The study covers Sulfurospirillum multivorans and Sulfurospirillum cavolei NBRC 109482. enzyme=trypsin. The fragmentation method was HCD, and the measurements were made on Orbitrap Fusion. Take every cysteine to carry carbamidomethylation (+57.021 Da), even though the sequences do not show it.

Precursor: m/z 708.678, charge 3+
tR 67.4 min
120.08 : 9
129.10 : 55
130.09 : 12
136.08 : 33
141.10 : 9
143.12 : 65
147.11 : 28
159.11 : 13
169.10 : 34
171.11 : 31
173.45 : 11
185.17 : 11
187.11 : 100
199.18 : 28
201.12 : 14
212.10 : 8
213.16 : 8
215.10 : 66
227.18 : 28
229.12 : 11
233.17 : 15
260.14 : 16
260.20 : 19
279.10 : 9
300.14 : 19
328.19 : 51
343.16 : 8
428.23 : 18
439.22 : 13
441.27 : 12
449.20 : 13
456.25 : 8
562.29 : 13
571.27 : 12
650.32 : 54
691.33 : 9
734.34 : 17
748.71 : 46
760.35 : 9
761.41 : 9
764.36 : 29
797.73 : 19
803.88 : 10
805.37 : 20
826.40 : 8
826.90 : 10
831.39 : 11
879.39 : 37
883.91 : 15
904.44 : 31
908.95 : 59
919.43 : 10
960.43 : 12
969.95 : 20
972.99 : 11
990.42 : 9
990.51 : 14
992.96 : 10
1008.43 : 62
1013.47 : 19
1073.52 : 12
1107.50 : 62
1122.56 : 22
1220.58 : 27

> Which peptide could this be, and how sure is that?
AVYDIENVLVEDNPNYEK, very high, 99%

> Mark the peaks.
y(1): 147.11
y(3): 439.22
y(5): 650.32
y(6): 764.36
y(7): 879.39
y(8): 1008.43
y(9): 1107.50
y(10): 1220.58
b(2): 171.11
b(4): 449.20
b(5): 562.29
b(6): 691.33
b(7): 805.37
b(8): 904.44
y(1)-H2O: 129.10
y(1)-NH3: 130.09
y(8)-H2O: 990.42
a(2): 143.12
int. ENV: 343.16
int. IENV: 456.25
immonium Y: 136.08
Probable co-eluting peptide: DVILFPAMKPLGESDDLTQKDEELK/4 at m/z 708.62, with b(2) 215.10, y(2) 260.20, b(3) 328.19, b(4) 441.27, y(6) 761.41, y(8) 990.51